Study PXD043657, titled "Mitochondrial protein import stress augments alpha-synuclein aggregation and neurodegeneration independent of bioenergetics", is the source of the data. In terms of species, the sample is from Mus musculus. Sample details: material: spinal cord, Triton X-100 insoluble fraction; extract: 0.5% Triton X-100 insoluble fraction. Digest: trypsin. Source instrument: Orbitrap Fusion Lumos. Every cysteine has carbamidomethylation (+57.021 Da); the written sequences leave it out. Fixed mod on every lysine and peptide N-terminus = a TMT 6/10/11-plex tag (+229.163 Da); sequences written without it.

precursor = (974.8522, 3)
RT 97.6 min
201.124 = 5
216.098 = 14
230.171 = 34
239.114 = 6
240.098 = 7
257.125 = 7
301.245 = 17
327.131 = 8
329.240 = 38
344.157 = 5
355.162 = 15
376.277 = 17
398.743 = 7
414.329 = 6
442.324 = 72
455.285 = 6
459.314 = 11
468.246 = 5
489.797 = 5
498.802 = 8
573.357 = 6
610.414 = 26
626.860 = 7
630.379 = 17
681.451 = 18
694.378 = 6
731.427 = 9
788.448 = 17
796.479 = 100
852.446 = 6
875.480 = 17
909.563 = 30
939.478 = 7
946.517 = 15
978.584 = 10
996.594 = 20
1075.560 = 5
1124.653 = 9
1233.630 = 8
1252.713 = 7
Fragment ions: no assignments
Match: no reliable match